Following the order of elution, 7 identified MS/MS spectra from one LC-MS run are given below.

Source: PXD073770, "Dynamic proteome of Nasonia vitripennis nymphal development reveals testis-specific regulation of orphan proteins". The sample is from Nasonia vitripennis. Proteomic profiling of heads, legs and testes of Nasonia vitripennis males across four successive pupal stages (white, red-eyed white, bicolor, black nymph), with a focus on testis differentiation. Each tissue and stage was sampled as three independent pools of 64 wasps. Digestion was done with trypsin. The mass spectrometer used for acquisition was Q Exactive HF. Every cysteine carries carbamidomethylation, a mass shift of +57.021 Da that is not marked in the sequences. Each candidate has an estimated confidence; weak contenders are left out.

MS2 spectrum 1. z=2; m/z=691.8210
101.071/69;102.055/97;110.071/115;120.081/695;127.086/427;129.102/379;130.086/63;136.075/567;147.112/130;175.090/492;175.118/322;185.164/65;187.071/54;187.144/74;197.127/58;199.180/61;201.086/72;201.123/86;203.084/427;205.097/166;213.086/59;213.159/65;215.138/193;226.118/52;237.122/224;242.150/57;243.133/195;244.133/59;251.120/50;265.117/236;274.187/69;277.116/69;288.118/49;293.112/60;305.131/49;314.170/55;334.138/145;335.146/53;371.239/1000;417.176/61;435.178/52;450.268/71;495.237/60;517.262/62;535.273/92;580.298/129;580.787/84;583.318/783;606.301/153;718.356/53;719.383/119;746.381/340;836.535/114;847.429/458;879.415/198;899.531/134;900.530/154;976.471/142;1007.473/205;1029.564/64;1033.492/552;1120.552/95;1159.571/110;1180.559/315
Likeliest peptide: AMFGETYPDPVR (confident)
Backbone bonds with an ion: 9 of 11
From protein: Alanine--tRNA ligase (A0A7M7QGL2)
Precursor neutral mass: 1381.627 Da
Ion assignments:
101.071/69 (?);102.055/97 (immonium E);110.071/115 (?);120.081/695 (immonium F);127.086/427 (?);129.102/379 (?);130.086/63 (?);136.075/567 (immonium Y);147.112/130 (?);175.090/492 (a2);175.118/322 (y1);185.164/65 (?);187.071/54 (internal GE);187.144/74 (?);197.127/58 (internal PV);199.180/61 (?);201.086/72 (?);201.123/86 (?);203.084/427 (b2);205.097/166 (internal FG);213.086/59 (internal PD);213.159/65 (?);215.138/193 (?);226.118/52 (?);237.122/224 (internal TY-CO);242.150/57 (?);243.133/195 (?);244.133/59 (?);251.120/50 (?);265.117/236 (internal TY);274.187/69 (y2);277.116/69 (?);288.118/49 (internal GET);293.112/60 (?);305.131/49 (?);314.170/55 (?);334.138/145 (internal FGE);335.146/53 (?);371.239/1000 (y3);417.176/61 (?);435.178/52 (?);450.268/71 (?);495.237/60 (?);517.262/62 (?);535.273/92 (?);580.298/129 (?);580.787/84 (?);583.318/783 (y5);606.301/153 (?);718.356/53 (?);719.383/119 (?);746.381/340 (y6);836.535/114 (?);847.429/458 (y7);879.415/198 (?);899.531/134 (?);900.530/154 (?);976.471/142 (y8);1007.473/205 (?);1029.564/64 (?);1033.492/552 (y9);1120.552/95 (?);1159.571/110 (?);1180.559/315 (y10)

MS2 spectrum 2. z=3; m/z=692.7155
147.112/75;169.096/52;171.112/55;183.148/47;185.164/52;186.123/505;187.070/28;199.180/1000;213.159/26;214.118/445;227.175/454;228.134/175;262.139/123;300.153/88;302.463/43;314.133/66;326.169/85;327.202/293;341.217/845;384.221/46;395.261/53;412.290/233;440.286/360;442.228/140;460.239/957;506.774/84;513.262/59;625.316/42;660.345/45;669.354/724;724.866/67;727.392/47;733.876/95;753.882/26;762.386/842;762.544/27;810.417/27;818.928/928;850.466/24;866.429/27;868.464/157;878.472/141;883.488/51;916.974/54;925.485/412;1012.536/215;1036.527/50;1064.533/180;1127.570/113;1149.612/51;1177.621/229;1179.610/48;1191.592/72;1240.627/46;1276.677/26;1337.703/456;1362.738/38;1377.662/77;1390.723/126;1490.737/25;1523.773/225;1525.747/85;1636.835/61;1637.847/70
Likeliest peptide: IINVIGEPIDERGPIPTDK (confident)
Backbone bonds with an ion: 13 of 18
From protein: ATP synthase subunit beta (A0A7M6UFJ1)
Precursor neutral mass: 2075.125 Da
Ion assignments:
147.112/75 (y1);169.096/52 (?);171.112/55 (internal IG);183.148/47 (?);185.164/52 (internal VI-CO);186.123/505 (internal NV-CO);187.070/28 (internal GE);199.180/1000 (a2);213.159/26 (internal VI);214.118/445 (internal NV);227.175/454 (b2);228.134/175 (internal IN);262.139/123 (y2);300.153/88 (internal IGE);302.463/43 (?);314.133/66 (internal PTD);326.169/85 (internal PID);327.202/293 (internal INV);341.217/845 (b3);384.221/46 (internal NVIG);395.261/53 (?);412.290/233 (a4);440.286/360 (b4);442.228/140 (y4-H2O);460.239/957 (y4);506.774/84 (y9++);513.262/59 (?);625.316/42 (?);660.345/45 (y12-H2O++);669.354/724 (y12++);724.866/67 (y13-H2O++);727.392/47 (y7);733.876/95 (y13++);753.882/26 (?);762.386/842 (y14++);762.544/27 (?);810.417/27 (y15-NH3++);818.928/928 (y15++);850.466/24 (?);866.429/27 (?);868.464/157 (y16++);878.472/141 (?);883.488/51 (y8);916.974/54 (y17-NH3++);925.485/412 (y17++);1012.536/215 (y9);1036.527/50 (?);1064.533/180 (?);1127.570/113 (y10);1149.612/51 (?);1177.621/229 (?);1179.610/48 (?);1191.592/72 (?);1240.627/46 (?);1276.677/26 (?);1337.703/456 (y12);1362.738/38 (?);1377.662/77 (?);1390.723/126 (?);1490.737/25 (?);1523.773/225 (y14);1525.747/85 (?);1636.835/61 (y15);1637.847/70 (y15 13C)

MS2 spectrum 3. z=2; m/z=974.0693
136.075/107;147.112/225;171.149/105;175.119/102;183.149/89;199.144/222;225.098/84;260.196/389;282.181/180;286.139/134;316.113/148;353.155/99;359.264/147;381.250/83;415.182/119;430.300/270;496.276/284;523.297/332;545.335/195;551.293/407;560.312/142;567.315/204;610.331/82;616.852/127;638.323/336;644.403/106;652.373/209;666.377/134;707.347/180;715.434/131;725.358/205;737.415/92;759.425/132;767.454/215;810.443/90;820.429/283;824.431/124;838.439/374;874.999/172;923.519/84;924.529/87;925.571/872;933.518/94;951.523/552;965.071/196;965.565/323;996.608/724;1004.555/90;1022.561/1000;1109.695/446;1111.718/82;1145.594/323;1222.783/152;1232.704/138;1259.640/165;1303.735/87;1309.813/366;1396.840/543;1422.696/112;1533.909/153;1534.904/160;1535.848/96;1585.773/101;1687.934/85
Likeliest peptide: VVSQHSSLLAPIAVDAVLK (confident)
Backbone bonds with an ion: 17 of 18
From protein: T-complex protein 1 subunit delta (100118805, A0A7M7G3I7)
Precursor neutral mass: 1946.124 Da
Ion assignments:
136.075/107 (?);147.112/225 (y1);171.149/105 (a2);175.119/102 (?);183.149/89 (?);199.144/222 (b2);225.098/84 (internal HS);260.196/389 (y2);282.181/180 (internal LAP);286.139/134 (internal AVD);316.113/148 (?);353.155/99 (internal SQH);359.264/147 (y3);381.250/83 (internal PIAV);415.182/119 (?);430.300/270 (y4);496.276/284 (internal PIAVD);523.297/332 (a5);545.335/195 (y5);551.293/407 (b5);560.312/142 (b11++);567.315/204 (internal PIAVDA);610.331/82 (a6);616.852/127 (b12++);638.323/336 (b6);644.403/106 (y6);652.373/209 (b13++);666.377/134 (?);707.347/180 (b7-H2O);715.434/131 (y7);725.358/205 (b7);737.415/92 (?);759.425/132 (b15++);767.454/215 (y15++);810.443/90 (a8);820.429/283 (b8-H2O);824.431/124 (?);838.439/374 (b8);874.999/172 (y17++);923.519/84 (?);924.529/87 (y18++);925.571/872 (y9);933.518/94 (b9-H2O);951.523/552 (b9);965.071/196 (precursor-H2O++);965.565/323 (precursor-H2O++ 13C);996.608/724 (y10);1004.555/90 (b10-H2O);1022.561/1000 (b10);1109.695/446 (y11);1111.718/82 (?);1145.594/323 (?);1222.783/152 (y12);1232.704/138 (b12);1259.640/165 (?);1303.735/87 (b13);1309.813/366 (y13);1396.840/543 (y14);1422.696/112 (?);1533.909/153 (y15);1534.904/160 (y15 13C);1535.848/96 (?);1585.773/101 (?);1687.934/85 (b17)

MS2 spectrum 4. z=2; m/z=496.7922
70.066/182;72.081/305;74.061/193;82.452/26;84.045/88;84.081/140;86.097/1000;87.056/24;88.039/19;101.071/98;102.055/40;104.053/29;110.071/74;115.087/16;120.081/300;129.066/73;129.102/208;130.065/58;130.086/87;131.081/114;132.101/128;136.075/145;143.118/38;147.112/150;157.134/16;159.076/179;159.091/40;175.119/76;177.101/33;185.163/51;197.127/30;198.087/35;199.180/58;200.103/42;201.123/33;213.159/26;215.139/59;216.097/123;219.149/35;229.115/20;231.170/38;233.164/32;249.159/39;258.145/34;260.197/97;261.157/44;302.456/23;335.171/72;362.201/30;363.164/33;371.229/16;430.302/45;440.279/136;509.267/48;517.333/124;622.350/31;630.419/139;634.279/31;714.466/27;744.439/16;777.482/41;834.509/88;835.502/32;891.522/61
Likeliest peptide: TGGFLSGILK (confident)
Backbone bonds with an ion: 8 of 9
Precursor neutral mass: 991.570 Da
Ion assignments:
70.066/182 (?);72.081/305 (?);74.061/193 (a1);82.452/26 (?);84.045/88 (?);84.081/140 (immonium K-NH3);86.097/1000 (immonium L/I);87.056/24 (?);88.039/19 (?);101.071/98 (?);102.055/40 (?);104.053/29 (?);110.071/74 (?);115.087/16 (?);120.081/300 (immonium F);129.066/73 (?);129.102/208 (y1-H2O);130.065/58 (?);130.086/87 (y1-NH3);131.081/114 (a2);132.101/128 (?);136.075/145 (?);143.118/38 (?);147.112/150 (y1);157.134/16 (?);159.076/179 (b2);159.091/40 (?);175.119/76 (?);177.101/33 (?);185.163/51 (?);197.127/30 (?);198.087/35 (b3-H2O);199.180/58 (?);200.103/42 (?);201.123/33 (internal LS);213.159/26 (?);215.139/59 (?);216.097/123 (b3);219.149/35 (?);229.115/20 (?);231.170/38 (?);233.164/32 (internal FL-CO);249.159/39 (?);258.145/34 (internal LSG);260.197/97 (y2);261.157/44 (internal FL);302.456/23 (?);335.171/72 (a4);362.201/30 (?);363.164/33 (b4);371.229/16 (internal LSGI);430.302/45 (y4);440.279/136 (?);509.267/48 (?);517.333/124 (y5);622.350/31 (?);630.419/139 (y6);634.279/31 (?);714.466/27 (?);744.439/16 (?);777.482/41 (y7);834.509/88 (y8);835.502/32 (?);891.522/61 (y9)

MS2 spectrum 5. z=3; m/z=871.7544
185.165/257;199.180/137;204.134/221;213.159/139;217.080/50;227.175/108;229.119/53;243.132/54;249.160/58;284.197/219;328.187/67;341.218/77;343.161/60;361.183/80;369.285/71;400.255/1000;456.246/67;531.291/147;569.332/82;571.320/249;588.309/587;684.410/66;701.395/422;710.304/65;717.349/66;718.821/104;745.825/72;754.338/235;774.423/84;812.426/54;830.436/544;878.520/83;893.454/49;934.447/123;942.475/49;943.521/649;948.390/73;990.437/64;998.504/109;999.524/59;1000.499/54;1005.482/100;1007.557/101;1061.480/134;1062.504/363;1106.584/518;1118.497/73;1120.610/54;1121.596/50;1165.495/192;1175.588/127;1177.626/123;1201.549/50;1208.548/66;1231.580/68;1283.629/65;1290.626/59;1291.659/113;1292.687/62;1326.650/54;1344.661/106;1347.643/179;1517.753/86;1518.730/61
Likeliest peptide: VLDEEM(+15.99)KEAFNNAYLELGGLGER (confident)
Backbone bonds with an ion: 14 of 22
Precursor neutral mass: 2612.241 Da
Ion assignments:
185.165/257 (a2);199.180/137 (?);204.134/221 (?);213.159/139 (b2);217.080/50 (?);227.175/108 (?);229.119/53 (internal LD);243.132/54 (internal LE);249.160/58 (?);284.197/219 (?);328.187/67 (b3);341.218/77 (internal LGGL);343.161/60 (?);361.183/80 (y3);369.285/71 (?);400.255/1000 (?);456.246/67 (?);531.291/147 (y5);569.332/82 (?);571.320/249 (?);588.309/587 (y6);684.410/66 (?);701.395/422 (y7);710.304/65 (b12-NH3++);717.349/66 (?);718.821/104 (b12++);745.825/72 (b13-NH3++);754.338/235 (b13++);774.423/84 (?);812.426/54 (y8-H2O);830.436/544 (y8);878.520/83 (?);893.454/49 (?);934.447/123 (?);942.475/49 (?);943.521/649 (y9);948.390/73 (?);990.437/64 (b8);998.504/109 (?);999.524/59 (?);1000.499/54 (?);1005.482/100 (y18-H2O++);1007.557/101 (?);1061.480/134 (b9);1062.504/363 (?);1106.584/518 (y10);1118.497/73 (?);1120.610/54 (?);1121.596/50 (?);1165.495/192 (?);1175.588/127 (?);1177.626/123 (y11);1201.549/50 (?);1208.548/66 (b10);1231.580/68 (?);1283.629/65 (?);1290.626/59 (?);1291.659/113 (y12);1292.687/62 (?);1326.650/54 (?);1344.661/106 (?);1347.643/179 (?);1517.753/86 (?);1518.730/61 (?)

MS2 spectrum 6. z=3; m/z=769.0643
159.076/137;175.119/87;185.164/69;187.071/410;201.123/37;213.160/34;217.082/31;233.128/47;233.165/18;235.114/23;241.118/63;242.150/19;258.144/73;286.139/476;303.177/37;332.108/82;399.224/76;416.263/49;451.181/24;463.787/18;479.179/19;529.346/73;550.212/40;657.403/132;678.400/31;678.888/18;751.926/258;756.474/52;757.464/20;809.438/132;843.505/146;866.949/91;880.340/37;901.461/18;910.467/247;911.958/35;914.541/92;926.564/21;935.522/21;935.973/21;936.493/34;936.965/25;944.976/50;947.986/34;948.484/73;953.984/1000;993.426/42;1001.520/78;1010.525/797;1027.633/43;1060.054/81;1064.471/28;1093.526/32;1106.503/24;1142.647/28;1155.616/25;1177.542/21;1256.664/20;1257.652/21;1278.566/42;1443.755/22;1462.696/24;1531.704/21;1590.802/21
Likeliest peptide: DAVLSSDDFGRDLASVQLLQR (confident)
Backbone bonds with an ion: 17 of 20
Precursor neutral mass: 2304.171 Da
Ion assignments:
159.076/137 (a2);175.119/87 (y1);185.164/69 (internal VL-CO);187.071/410 (b2);201.123/37 (internal LS);213.160/34 (internal VL);217.082/31 (?);233.128/47 (?);233.165/18 (?);235.114/23 (?);241.118/63 (?);242.150/19 (internal QL);258.144/73 (a3);286.139/476 (b3);303.177/37 (y2);332.108/82 (?);399.224/76 (b4);416.263/49 (y3);451.181/24 (?);463.787/18 (?);479.179/19 (?);529.346/73 (y4);550.212/40 (?);657.403/132 (y5);678.400/31 (?);678.888/18 (?);751.926/258 (y13++);756.474/52 (y6);757.464/20 (?);809.438/132 (y14++);843.505/146 (y7);866.949/91 (y15++);880.340/37 (?);901.461/18 (y16-H2O++);910.467/247 (y16++);911.958/35 (?);914.541/92 (y8);926.564/21 (?);935.522/21 (?);935.973/21 (?);936.493/34 (?);936.965/25 (?);944.976/50 (y17-H2O++);947.986/34 (?);948.484/73 (?);953.984/1000 (y17++);993.426/42 (?);1001.520/78 (y18-H2O++);1010.525/797 (y18++);1027.633/43 (y9);1060.054/81 (y19++);1064.471/28 (?);1093.526/32 (?);1106.503/24 (?);1142.647/28 (y10);1155.616/25 (?);1177.542/21 (?);1256.664/20 (?);1257.652/21 (?);1278.566/42 (b12);1443.755/22 (?);1462.696/24 (?);1531.704/21 (b15-H2O);1590.802/21 (?)

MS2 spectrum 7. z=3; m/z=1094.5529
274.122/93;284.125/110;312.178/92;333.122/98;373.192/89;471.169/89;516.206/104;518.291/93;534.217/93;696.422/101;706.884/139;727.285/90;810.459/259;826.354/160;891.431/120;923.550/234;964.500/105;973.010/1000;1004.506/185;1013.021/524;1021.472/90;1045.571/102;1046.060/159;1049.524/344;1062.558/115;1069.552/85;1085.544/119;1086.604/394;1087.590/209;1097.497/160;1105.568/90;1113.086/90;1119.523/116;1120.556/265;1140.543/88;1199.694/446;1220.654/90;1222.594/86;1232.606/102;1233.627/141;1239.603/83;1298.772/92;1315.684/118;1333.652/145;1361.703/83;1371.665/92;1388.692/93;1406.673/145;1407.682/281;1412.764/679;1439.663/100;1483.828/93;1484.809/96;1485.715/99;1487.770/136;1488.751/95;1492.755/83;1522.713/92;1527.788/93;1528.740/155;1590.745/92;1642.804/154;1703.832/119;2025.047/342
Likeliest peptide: EATYSYQTLTVPEDEAANVLYINGTLIHR (probable)
Backbone bonds with an ion: 12 of 28
From protein: Dimethylargininase (100116388, A0A7M7LL68)
Precursor neutral mass: 3280.637 Da
Ion assignments:
274.122/93 (?);284.125/110 (b3-H2O);312.178/92 (y2);333.122/98 (?);373.192/89 (?);471.169/89 (?);516.206/104 (?);518.291/93 (?);534.217/93 (b5-H2O);696.422/101 (y6);706.884/139 (?);727.285/90 (?);810.459/259 (y7);826.354/160 (?);891.431/120 (?);923.550/234 (y8);964.500/105 (y17++);973.010/1000 (?);1004.506/185 (y18-NH3++);1013.021/524 (y18++);1021.472/90 (?);1045.571/102 (?);1046.060/159 (?);1049.524/344 (?);1062.558/115 (y19++);1069.552/85 (?);1085.544/119 (?);1086.604/394 (y9);1087.590/209 (?);1097.497/160 (?);1105.568/90 (?);1113.086/90 (y20++);1119.523/116 (?);1120.556/265 (?);1140.543/88 (?);1199.694/446 (y10);1220.654/90 (?);1222.594/86 (?);1232.606/102 (?);1233.627/141 (?);1239.603/83 (b11-H2O);1298.772/92 (y11);1315.684/118 (?);1333.652/145 (?);1361.703/83 (?);1371.665/92 (?);1388.692/93 (?);1406.673/145 (?);1407.682/281 (?);1412.764/679 (?);1439.663/100 (?);1483.828/93 (y13);1484.809/96 (?);1485.715/99 (?);1487.770/136 (?);1488.751/95 (?);1492.755/83 (?);1522.713/92 (?);1527.788/93 (?);1528.740/155 (?);1590.745/92 (?);1642.804/154 (?);1703.832/119 (?);2025.047/342 (y18)